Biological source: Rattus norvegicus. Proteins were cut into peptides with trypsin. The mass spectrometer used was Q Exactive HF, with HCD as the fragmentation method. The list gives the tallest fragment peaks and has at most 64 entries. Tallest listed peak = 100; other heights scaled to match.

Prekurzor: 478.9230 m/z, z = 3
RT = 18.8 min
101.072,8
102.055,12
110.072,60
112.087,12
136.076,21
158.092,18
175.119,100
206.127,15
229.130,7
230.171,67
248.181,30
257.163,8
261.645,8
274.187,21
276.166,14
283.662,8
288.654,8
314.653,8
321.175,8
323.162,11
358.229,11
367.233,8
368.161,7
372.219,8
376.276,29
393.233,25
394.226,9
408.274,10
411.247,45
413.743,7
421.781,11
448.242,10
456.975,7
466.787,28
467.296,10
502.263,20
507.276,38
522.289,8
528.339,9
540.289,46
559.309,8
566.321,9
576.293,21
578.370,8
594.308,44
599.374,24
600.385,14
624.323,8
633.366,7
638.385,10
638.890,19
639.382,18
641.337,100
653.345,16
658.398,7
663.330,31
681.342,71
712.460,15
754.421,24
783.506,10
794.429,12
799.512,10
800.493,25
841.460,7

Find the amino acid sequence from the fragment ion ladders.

Precursor m/z 478.9230 at 3+ works out to 1433.747 Da neutral mass.

y series, C-terminal end first, starting from the mass of water plus a proton (19.018):
y1 175.119: +156.101 = R
y2 274.187: +99.068 = V
y3 411.247: +137.060 = H
y4 540.289: +129.042 = E
y5 641.337: +101.048 = T
y6 754.421: +113.084 = L/I
y7 841.460: +87.039 = S
The whole peptide (MH+) lies 593.29 above the last y ion, matching an unread stretch

The b series goes from the N-terminus, and its starting value is a proton (1.007):
b1 393.233: +392.226 = Y with the terminal +229.16
b2 507.276: +114.043 = N
b3 594.308: +87.032 = S
b4 681.342: +87.034 = S
b5 794.429: +113.087 = L/I

[+229.1629]-YNSSLTEHVR is the matched peptide, and its calculated mass is 1433.747 Da. The steps do not tell L from I, so the letters chosen there are not shown by the ladders.

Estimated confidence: firm, 99%
Fragment assignments:
Imm-E	102.055
Imm-H	110.072
Imm-R-NH3	112.087
Imm-Y	136.076
y1-NH3	158.092
y1	175.119
y3++	206.127
whole tag	230.171
y2-NH3	257.163
y4-H2O++	261.645
y2	274.187
y5++	321.175
b1	393.233
y3	411.247
b2	507.276
y4	540.289
b3-H2O	576.293
b3	594.308
y5	641.337
a4	653.345
b4-H2O	663.330
b4	681.342
y6	754.421
b5	794.429
y7	841.460